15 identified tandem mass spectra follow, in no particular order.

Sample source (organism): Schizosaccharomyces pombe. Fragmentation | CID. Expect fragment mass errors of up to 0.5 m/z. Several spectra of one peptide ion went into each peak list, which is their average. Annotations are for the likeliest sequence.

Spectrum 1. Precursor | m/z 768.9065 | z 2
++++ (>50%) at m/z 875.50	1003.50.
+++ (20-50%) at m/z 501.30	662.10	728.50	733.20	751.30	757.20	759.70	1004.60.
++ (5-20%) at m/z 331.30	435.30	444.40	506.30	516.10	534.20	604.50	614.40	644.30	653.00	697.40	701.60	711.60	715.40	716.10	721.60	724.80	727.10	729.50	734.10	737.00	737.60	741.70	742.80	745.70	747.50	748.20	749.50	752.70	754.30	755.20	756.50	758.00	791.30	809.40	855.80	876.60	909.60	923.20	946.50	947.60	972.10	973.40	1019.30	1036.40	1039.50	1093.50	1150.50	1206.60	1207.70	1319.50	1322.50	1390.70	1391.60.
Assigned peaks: y3 (331.30), y4 (444.40), y5 (501.30), b5-H2O (516.10), b5 (534.20), y12++ (604.50), y6 (614.40), b7-H2O (644.30), y13-H2O++ (653.00), y13++ or b7 (662.10), y7 (728.50), y7 isotope (729.50), prec-H2O++ (759.70), b8-H2O (791.30), b8 (809.40), y8 (875.50), y8 isotope (876.60), y9 (946.50), y9 isotope (947.60), y10 (1003.50), y10 isotope (1004.60), b10-NH3 (1019.30), b10 (1036.40), b11 (1093.50), y11 (1150.50), b12 (1206.60), y12 (1207.70), b13 (1319.50), b14 (1390.70), b14 isotope (1391.60)
Ranked matches:
1. DVDGFGAFNIGLLAK (0.99)
Calculated mass: 1535.7984 Da
Explained intensity: 58%
From protein: C-1-tetrahydrofolate synthase, mitochondrial (ade9, O43007)
Position in protein: 153-167

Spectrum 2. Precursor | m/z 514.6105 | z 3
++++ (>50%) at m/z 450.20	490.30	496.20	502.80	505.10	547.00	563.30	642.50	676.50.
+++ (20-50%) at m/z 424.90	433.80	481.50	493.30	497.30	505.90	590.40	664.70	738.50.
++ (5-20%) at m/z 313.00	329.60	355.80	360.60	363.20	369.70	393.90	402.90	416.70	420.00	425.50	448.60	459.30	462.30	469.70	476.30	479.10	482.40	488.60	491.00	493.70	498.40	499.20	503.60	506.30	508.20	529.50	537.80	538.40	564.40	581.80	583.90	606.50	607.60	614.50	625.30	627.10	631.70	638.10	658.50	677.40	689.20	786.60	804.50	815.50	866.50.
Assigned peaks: y3 (363.20), b7++ (369.70), y7++ (402.90), b8++ (433.80), y4 (450.20), y8++ (459.30), b9-H2O++ (481.50), b9++ (490.30), b10++ (547.00), y5 (563.30), y5 isotope (564.40), b11++ (590.40), b6 (625.30), y6 (676.50), y6 isotope (677.40), b7 (738.50), y7 (804.50), b8 (866.50)
Ranked matches:
1. DTHGTILQLLSTDK (0.90)
Calculated mass: 1540.8097 Da
Explained intensity: 41%
From protein: Aspartate--tRNA ligase, mitochondrial (msd1, O94242)
Position in protein: 42-55

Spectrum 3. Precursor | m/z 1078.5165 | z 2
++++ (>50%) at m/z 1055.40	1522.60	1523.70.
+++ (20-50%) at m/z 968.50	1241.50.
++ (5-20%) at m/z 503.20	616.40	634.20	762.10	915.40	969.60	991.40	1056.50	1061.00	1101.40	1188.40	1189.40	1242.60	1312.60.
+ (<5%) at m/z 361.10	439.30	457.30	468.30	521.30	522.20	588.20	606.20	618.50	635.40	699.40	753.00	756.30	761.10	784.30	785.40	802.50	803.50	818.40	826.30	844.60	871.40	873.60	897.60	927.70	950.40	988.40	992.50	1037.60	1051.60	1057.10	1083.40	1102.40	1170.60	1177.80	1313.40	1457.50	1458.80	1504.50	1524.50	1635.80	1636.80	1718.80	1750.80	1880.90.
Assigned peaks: y3 (439.30), b4-H2O (503.20), b4 (521.30), a5 (606.20), b5-H2O (616.40), b5 (634.20), y5 (699.40), y14++ (818.40), b7-H2O (826.30), b7 (844.60), y7 (871.40), b8-H2O (897.60), b8 (915.40), y8-H2O (950.40), y8 (968.50), y8 isotope (969.60), y9 (1055.40), y9 isotope (1056.50), b9-H2O (1083.40), b9 (1101.40), b9 isotope (1102.40), b10-H2O (1170.60), b10 (1188.40), b10 isotope (1189.40), y10 (1241.50), y10 isotope (1242.60), y11 (1312.60), y11 isotope (1313.40), b13 (1457.50), y13-H2O (1504.50), y13 (1522.60), y13 isotope (1523.70), y14 (1635.80), y14 isotope (1636.80), y15 (1750.80), b16 (1880.90)
Ranked matches:
1. EYLDIPLAWSPGDM[Oxidation]IYEK (0.99)
Calculated mass: 2155.0184 Da
Explained intensity: 84%
From protein: Dolichyl-diphosphooligosaccharide--protein glycosyltransferase subunit 1 (ost1, Q10176)
Position in protein: 340-357

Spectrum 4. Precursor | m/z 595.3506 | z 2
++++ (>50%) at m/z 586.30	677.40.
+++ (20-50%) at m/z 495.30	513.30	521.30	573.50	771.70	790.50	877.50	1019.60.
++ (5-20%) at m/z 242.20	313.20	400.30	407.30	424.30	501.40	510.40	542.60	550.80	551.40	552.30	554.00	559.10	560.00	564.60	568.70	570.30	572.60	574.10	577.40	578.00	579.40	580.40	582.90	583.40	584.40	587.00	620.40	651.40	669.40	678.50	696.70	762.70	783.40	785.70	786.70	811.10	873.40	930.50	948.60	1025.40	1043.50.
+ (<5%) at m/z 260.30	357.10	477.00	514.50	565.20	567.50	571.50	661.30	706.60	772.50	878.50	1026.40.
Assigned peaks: y2 (260.30), b4 (313.20), b5 (400.30), y3 (407.30), b6-H2O (495.30), y10-H2O++ (501.40), y10++ (510.40), b6 (513.30), y4 (521.30), b7-H2O (552.30), y11++ (560.00), b7 (570.30), prec-H2O++ (586.30), y5 (620.40), b8-H2O (651.40), b8 (669.40), y6 (677.40), y6 isotope (678.50), b9 (783.40), y7 (790.50), y8 (877.50), y8 isotope (878.50), y9 (948.60), y10 (1019.60), b11 (1043.50)
Ranked matches:
1. AVAASLGVNFLK (0.99)
Calculated mass: 1188.6867 Da
Explained intensity: 61%
From protein: Probable 26S proteasome subunit rpt4 (rpt4, O74445)
Position in protein: 185-196

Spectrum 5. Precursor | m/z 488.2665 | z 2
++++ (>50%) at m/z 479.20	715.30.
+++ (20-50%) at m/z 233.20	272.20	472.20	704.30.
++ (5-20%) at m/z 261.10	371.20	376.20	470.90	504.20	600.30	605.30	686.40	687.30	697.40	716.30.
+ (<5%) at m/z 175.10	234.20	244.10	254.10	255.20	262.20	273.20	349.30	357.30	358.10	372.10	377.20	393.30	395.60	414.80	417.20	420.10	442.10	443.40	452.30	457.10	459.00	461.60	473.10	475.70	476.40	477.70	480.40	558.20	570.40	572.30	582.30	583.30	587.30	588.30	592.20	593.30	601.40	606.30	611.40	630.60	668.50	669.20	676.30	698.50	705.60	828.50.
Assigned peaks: y1 (175.10), a2 (233.20), b2 (261.10), y2 (272.20), b3-H2O (358.10), y3 (371.20), y3 isotope (372.10), b3 (376.20), b3 isotope (377.20), y4 (472.20), y4 isotope (473.10), prec-H2O++ (479.20), b4 (504.20), y5-H2O (582.30), y5-NH3 (583.30), b5-H2O (587.30), y5 (600.30), y5 isotope (601.40), b5 (605.30), b5 isotope (606.30), b6-H2O (686.40), y6-H2O (697.40), b6 (704.30), y6 (715.30), y6 isotope (716.30), y7 (828.50)
Ranked matches:
1. FLDQTVPR (0.99)
Calculated mass: 974.5185 Da
Explained intensity: 83%
From protein: Sulfide:quinone oxidoreductase, mitochondrial (hmt2, O94284)
Position in protein: 413-420

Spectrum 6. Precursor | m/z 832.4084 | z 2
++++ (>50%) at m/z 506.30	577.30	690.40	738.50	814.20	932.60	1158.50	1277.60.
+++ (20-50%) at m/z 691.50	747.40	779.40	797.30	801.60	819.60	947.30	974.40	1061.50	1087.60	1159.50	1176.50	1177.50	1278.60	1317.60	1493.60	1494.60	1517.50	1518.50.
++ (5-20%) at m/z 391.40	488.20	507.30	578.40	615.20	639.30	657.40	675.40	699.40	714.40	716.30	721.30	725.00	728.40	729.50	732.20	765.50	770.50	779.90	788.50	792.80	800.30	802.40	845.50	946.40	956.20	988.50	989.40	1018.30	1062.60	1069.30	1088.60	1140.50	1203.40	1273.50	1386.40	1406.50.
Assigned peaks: y3 (391.40), b5 (488.20), y4 (506.30), y4 isotope (507.30), y5 (577.30), y5 isotope (578.40), y11++ (639.30), y6 (690.40), y6 isotope (691.50), b7-H2O (714.40), b7 (732.20), y13-H2O++ (738.50), y13++ (747.40), y7 (819.60), b8 (845.50), y8 (932.60), b9 (974.40), y9 (1061.50), y9 isotope (1062.60), b10 (1087.60), b10 isotope (1088.60), b11-H2O (1140.50), b11 (1158.50), b11 isotope (1159.50), y10 (1176.50), y10 isotope (1177.50), b12 (1273.50), y11 (1277.60), y11 isotope (1278.60), y12 (1406.50), y13 (1493.60), y13 isotope (1494.60), b14 (1517.50), b14 isotope (1518.50)
Ranked matches:
1. AVSETDELELADLMK (0.99)
Calculated mass: 1662.8022 Da
Explained intensity: 67%
From protein: Eukaryotic translation initiation factor 2 subunit alpha (tif211, P56286)
Position in protein: 271-285

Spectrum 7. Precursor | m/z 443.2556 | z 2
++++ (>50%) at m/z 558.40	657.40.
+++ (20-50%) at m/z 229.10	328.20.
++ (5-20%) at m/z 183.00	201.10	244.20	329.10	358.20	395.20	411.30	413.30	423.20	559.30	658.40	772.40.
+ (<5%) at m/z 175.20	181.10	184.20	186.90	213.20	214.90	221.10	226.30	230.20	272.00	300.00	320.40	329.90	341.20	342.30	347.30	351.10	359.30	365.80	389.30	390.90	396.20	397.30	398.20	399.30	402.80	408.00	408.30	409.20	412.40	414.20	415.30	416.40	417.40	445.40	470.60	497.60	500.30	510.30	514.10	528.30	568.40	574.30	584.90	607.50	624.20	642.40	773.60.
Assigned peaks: a2 (201.10), b2 (229.10), y2 (244.20), b3 (328.20), y3-NH3 (341.20), y3 (358.20), y3 isotope (359.30), a4 (413.30), b4-H2O (423.20), a5 (500.30), b5-H2O (510.30), b5 (528.30), y5 (558.40), y5 isotope (559.30), b6 (642.40), y6 (657.40), y6 isotope (658.40), y7 (772.40), y7 isotope (773.60)
Ranked matches:
1. IDVLSNPK (0.99)
Calculated mass: 884.4967 Da
Explained intensity: 72%
From protein: Heat shock protein homolog pss1 (pss1, O59838)
Position in protein: 257-264

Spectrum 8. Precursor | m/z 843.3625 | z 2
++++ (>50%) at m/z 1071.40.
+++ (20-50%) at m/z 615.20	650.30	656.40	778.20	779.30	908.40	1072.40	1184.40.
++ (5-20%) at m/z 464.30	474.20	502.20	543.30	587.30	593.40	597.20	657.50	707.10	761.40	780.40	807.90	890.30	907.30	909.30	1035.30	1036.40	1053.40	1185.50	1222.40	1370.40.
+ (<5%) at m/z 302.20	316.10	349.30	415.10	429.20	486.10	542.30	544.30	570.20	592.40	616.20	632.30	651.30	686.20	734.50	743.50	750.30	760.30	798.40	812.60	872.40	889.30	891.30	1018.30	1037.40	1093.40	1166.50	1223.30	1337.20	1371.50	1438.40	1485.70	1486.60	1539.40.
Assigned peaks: b3 (316.10), y3 (349.30), y4 (464.30), a4 (474.20), b4 (502.20), a5 (587.30), b5-H2O (597.20), b5 (615.20), b5 isotope (616.20), y6-H2O (632.30), y6 (650.30), y6 isotope (651.30), a6 (750.30), b6-H2O (760.30), b6 (778.20), y7 (779.30), y7 isotope (780.40), y13++ (807.90), b7-H2O (889.30), y8-H2O (890.30), b7 (907.30), y8 (908.40), y8 isotope (909.30), b8-H2O (1018.30), b8 (1036.40), b8 isotope (1037.40), y9-H2O (1053.40), y9 (1071.40), y9 isotope (1072.40), b9 (1093.40), y10-H2O (1166.50), y10 (1184.40), y10 isotope (1185.50), b10 (1222.40), b10 isotope (1223.30), b12 (1438.40), y12 (1485.70), y12 isotope (1486.60)
Ranked matches:
1. AEDWLYEEGEDTTK (0.99)
Calculated mass: 1684.7104 Da
Explained intensity: 79%
From protein: Heat shock protein homolog pss1 (pss1, O59838)
Position in protein: 617-630

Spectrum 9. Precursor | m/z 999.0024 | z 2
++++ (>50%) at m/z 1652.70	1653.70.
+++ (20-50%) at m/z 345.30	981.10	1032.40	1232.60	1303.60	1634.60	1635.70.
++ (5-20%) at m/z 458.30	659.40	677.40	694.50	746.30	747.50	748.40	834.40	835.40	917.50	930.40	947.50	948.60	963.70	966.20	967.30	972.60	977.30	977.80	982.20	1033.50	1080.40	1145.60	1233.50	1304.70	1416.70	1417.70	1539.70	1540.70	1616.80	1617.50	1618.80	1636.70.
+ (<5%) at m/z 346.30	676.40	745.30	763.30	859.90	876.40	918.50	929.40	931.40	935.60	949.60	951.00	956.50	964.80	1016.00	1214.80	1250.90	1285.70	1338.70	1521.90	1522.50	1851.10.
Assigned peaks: y3 (345.30), y4 (458.30), y6 (659.40), b6-H2O (676.40), b6-NH3 (677.40), b6 (694.50), y7 (746.30), b7-H2O (747.50), b7-NH3 (748.40), b8-H2O (834.40), y9 (917.50), y9 isotope (918.50), b9-H2O (947.50), b9-H2O isotope (948.60), y10 (1032.40), y10 isotope (1033.50), b10 (1080.40), y11 (1145.60), y12 (1232.60), y13-H2O (1285.70), y13 (1303.60), y13 isotope (1304.70), b13 (1338.70), y14 (1416.70), y14 isotope (1417.70), b15 (1539.70), b15 isotope (1540.70), b16-H2O (1634.60), b16-NH3 (1635.70), b16-NH3 isotope (1636.70), b16 (1652.70), b16 isotope (1653.70), b18 (1851.10)
Ranked matches:
1. FANTFIASIDGNSSNIPTK (0.99)
Calculated mass: 1995.9902 Da
Explained intensity: 76%
From protein: Dynamin-related protein dnm1 (dnm1, Q09748)
Position in protein: 370-388

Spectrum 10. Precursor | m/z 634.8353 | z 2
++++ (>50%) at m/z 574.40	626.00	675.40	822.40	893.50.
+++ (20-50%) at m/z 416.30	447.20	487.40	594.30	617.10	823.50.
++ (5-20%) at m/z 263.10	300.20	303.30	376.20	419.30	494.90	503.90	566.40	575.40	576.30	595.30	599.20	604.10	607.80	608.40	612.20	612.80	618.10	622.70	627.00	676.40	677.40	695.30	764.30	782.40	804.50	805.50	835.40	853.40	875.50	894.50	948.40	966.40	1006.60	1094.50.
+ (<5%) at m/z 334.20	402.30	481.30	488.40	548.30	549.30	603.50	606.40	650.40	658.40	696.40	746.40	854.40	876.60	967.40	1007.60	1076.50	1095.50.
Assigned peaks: b2 (263.10), y2 (303.30), b3 (376.20), y3 (416.30), a4 (419.30), b4 (447.20), y4 (487.40), y4 isotope (488.40), y9-H2O++ (494.90), y9++ (503.90), y5 (574.40), y5 isotope (575.40), b5 (594.30), b5 isotope (595.30), prec-H2O++ (626.00), y6-NH3 (658.40), y6 (675.40), y6 isotope (676.40), b6 (695.30), b6 isotope (696.40), b7-H2O (764.30), b7 (782.40), y7-H2O (804.50), y7 (822.40), y7 isotope (823.50), b8-H2O (835.40), b8 (853.40), b8 isotope (854.40), y8-H2O (875.50), y8-H2O isotope (876.60), y8 (893.50), y8 isotope (894.50), b9-H2O (948.40), b9 (966.40), b9 isotope (967.40), y9 (1006.60), y9 isotope (1007.60), b10-H2O (1076.50), b10 (1094.50), b10 isotope (1095.50)
Ranked matches:
1. FDIAFTSALQR (0.99)
Calculated mass: 1267.6561 Da
Explained intensity: 81%
From protein: Phosphoglycerate mutase (gpm1, P36623)
Position in protein: 56-66

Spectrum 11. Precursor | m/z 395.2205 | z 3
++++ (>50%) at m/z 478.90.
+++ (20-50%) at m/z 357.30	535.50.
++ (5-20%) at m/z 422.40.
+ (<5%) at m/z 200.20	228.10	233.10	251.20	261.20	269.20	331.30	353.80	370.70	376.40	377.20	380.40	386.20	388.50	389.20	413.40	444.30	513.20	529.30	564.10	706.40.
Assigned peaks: b3 (228.10), y9+++ (357.30), y10+++ (376.40), y7++ (422.40), y4 (444.30), y8++ (478.90), y9++ (535.50), y6 (706.40)
Ranked matches:
1. GGIIHFDISPK (0.99)
Calculated mass: 1182.6397 Da
Explained intensity: 87%
From protein: Acetolactate synthase, mitochondrial (ilv1, P36620)
Position in protein: 397-407

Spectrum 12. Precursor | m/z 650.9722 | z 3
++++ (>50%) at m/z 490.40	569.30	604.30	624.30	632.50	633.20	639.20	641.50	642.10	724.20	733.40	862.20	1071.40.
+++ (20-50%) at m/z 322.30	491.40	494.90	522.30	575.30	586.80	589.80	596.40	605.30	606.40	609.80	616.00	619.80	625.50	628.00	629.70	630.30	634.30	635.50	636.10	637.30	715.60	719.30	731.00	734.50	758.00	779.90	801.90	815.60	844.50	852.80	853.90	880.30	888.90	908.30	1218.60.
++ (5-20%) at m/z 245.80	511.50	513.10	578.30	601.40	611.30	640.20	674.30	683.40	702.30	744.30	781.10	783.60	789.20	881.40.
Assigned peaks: y4++ (245.80), y2 (322.30), y4 (490.40), y4 isotope (491.40), y8++ (522.30), y9++ (586.80), y5 (604.30), y5 isotope (605.30), b9++ (609.80), b10++ (674.30), y11++ (724.20), y6 (733.40), y6 isotope (734.50), b13++ (815.60), y13++ (862.20), y7 (880.30), y7 isotope (881.40), b14++ (888.90), b7 (908.30), b8 (1071.40), b9 (1218.60)
Ranked matches:
1. DIFQFQEYFENPAFR (0.99)
Calculated mass: 1949.8948 Da
Explained intensity: 39%
From protein: Elongator complex protein 3 (elp3, O14023)
Position in protein: 294-308

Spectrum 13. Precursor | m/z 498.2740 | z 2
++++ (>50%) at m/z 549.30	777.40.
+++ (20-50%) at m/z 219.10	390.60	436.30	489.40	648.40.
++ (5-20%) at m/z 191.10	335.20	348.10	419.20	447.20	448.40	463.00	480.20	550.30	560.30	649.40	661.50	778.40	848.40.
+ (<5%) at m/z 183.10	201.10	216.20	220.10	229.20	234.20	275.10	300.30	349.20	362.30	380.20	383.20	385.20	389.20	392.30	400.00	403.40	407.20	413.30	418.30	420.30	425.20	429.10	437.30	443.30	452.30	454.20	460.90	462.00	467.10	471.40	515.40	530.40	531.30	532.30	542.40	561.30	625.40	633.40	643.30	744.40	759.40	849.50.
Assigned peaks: a2 (191.10), b2 (219.10), y2 (234.20), y3 (335.20), b3 (348.10), y4-H2O (418.30), y4 (436.30), y4 isotope (437.30), b4 (447.20), prec-H2O++ (489.40), y5-H2O (531.30), b5-H2O (542.40), y5 (549.30), y5 isotope (550.30), b5 (560.30), b5 isotope (561.30), b6-H2O (643.30), y6 (648.40), y6 isotope (649.40), y7-H2O (759.40), y7 (777.40), y7 isotope (778.40), y8 (848.40)
Ranked matches:
1. FAEVITTSK (0.99)
Calculated mass: 994.5335 Da
Explained intensity: 73%
From protein: Phosphoglycerate kinase (pgk1, O60101)
Position in protein: 321-329

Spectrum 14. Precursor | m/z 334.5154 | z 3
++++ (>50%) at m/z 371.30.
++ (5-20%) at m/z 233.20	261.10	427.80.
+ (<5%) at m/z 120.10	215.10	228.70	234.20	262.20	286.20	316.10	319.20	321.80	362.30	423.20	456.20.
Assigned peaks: y5+++ (215.10), y4++ (228.70), a2 (233.20), b2 (261.10), y3 (319.20), y5++ (321.80), y6++ (371.30), y7++ (427.80), y4 (456.20)
Ranked matches:
1. FIVWHGSR (0.99)
Calculated mass: 1000.5243 Da
Explained intensity: 93%

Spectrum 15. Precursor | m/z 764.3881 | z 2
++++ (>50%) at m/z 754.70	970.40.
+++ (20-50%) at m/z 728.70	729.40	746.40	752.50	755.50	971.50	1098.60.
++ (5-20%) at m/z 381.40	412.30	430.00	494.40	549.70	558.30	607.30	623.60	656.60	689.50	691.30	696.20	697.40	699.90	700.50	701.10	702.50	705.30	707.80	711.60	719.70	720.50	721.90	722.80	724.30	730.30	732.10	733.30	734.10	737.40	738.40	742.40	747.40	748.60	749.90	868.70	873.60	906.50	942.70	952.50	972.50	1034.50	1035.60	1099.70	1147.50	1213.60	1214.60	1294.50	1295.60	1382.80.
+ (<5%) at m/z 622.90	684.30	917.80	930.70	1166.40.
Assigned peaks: y3 (381.40), b5-H2O (412.30), b5 (430.00), y4 (494.40), y9++ (549.70), b6 (558.30), y10++ (607.30), b13++ or y12-H2O++ (691.30), y12++ (700.50), b8-H2O (724.30), b8 (742.40), y7 (873.60), y8-H2O (952.50), y8 (970.40), y8 isotope (971.50), b10 (1034.50), b10 isotope (1035.60), y9 (1098.60), y9 isotope (1099.70), b11 (1147.50), y10 (1213.60), y10 isotope (1214.60), b12 (1294.50), y12-NH3 (1382.80)
Ranked matches:
1. AGSVDKPSYELFSK (0.99)
Calculated mass: 1526.7617 Da
Explained intensity: 45%
From protein: Probable ATP-citrate synthase subunit 1 (SPBC1703.07, Q9P7W3)
Position in protein: 2-15